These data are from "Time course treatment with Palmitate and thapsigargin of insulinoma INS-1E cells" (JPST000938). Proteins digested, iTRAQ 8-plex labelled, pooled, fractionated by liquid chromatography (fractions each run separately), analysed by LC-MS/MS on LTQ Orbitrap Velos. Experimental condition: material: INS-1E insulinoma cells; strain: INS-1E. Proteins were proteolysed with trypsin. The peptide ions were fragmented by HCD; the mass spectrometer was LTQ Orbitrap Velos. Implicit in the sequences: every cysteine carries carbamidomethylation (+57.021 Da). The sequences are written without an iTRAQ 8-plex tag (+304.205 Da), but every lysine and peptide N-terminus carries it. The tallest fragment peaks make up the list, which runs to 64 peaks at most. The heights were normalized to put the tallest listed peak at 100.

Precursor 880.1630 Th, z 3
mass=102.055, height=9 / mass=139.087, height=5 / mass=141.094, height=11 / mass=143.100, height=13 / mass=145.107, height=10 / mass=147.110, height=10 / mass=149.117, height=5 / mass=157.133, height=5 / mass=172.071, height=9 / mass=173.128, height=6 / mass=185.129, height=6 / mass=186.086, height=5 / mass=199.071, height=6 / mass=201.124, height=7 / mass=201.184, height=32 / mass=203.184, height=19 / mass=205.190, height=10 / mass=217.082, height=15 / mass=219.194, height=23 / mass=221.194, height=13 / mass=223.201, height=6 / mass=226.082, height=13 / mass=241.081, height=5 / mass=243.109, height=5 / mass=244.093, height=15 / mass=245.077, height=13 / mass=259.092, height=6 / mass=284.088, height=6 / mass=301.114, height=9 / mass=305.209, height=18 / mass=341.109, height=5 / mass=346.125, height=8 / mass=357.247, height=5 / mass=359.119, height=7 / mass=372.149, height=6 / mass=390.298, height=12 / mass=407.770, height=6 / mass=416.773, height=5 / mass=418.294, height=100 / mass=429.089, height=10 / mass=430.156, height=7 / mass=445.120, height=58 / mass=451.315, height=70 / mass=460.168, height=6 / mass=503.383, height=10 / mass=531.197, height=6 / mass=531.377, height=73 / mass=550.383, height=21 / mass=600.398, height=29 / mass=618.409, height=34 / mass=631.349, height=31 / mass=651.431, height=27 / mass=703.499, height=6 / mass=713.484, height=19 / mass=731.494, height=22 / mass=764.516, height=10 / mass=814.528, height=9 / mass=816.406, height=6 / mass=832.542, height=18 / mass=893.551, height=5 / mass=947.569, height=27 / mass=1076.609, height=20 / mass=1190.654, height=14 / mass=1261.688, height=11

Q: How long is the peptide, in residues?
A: Peptide length = 19 residues.

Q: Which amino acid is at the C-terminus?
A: It is lysine (K).

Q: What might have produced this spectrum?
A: LISLTDENALAGNEELTVK
Est. probability: 0.99
Other contenders: -

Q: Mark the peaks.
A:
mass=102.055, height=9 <Imm-E> / mass=139.087, height=5 <?> / mass=141.094, height=11 <?> / mass=143.100, height=13 <?> / mass=145.107, height=10 <?> / mass=147.110, height=10 <?> / mass=149.117, height=5 <?> / mass=157.133, height=5 <int AL-CO> / mass=172.071, height=9 <int GN> / mass=173.128, height=6 <int IS-CO> / mass=185.129, height=6 <int AL> / mass=186.086, height=5 <int NA> / mass=199.071, height=6 <int TD-H2O> / mass=201.124, height=7 <int IS> / mass=201.184, height=32 <?> / mass=203.184, height=19 <?> / mass=205.190, height=10 <?> / mass=217.082, height=15 <int TD> / mass=219.194, height=23 <?> / mass=221.194, height=13 <?> / mass=223.201, height=6 <?> / mass=226.082, height=13 <int EN-H2O> / mass=241.081, height=5 <int EE-H2O> / mass=243.109, height=5 <int AGN> / mass=244.093, height=15 <int EN> / mass=245.077, height=13 <int DE> / mass=259.092, height=6 <int EE> / mass=284.088, height=6 <?> / mass=301.114, height=9 <int GNE> / mass=305.209, height=18 <whole tag> / mass=341.109, height=5 <int DEN-H2O> / mass=346.125, height=8 <int TDE> / mass=357.247, height=5 <?> / mass=359.119, height=7 <int DEN> / mass=372.149, height=6 <int AGNE> / mass=390.298, height=12 <a1> / mass=407.770, height=6 <?> / mass=416.773, height=5 <?> / mass=418.294, height=100 <b1> / mass=429.089, height=10 <?> / mass=430.156, height=7 <int DENA> / mass=445.120, height=58 <?> / mass=451.315, height=70 <y1> / mass=460.168, height=6 <int TDEN> / mass=503.383, height=10 <a2> / mass=531.197, height=6 <?> / mass=531.377, height=73 <b2> / mass=550.383, height=21 <y2> / mass=600.398, height=29 <b3-H2O> / mass=618.409, height=34 <b3> / mass=631.349, height=31 <?> / mass=651.431, height=27 <y3> / mass=703.499, height=6 <a4> / mass=713.484, height=19 <b4-H2O> / mass=731.494, height=22 <b4> / mass=764.516, height=10 <y4> / mass=814.528, height=9 <b5-H2O> / mass=816.406, height=6 <?> / mass=832.542, height=18 <b5> / mass=893.551, height=5 <y5> / mass=947.569, height=27 <b6> / mass=1076.609, height=20 <b7> / mass=1190.654, height=14 <b8> / mass=1261.688, height=11 <b9>

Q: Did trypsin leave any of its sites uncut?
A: None.

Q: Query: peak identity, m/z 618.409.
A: At m/z 618.409 the ion is b3, which denotes the first 3 residues (LIS), charge 1+.

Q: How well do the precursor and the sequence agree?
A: The calculated value is m/z 880.1635, and the resulting error is -0.6 ppm.

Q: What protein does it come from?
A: Endoplasmin (Hsp90b1, Q66HD0, Rattus norvegicus), residues 117 to 135.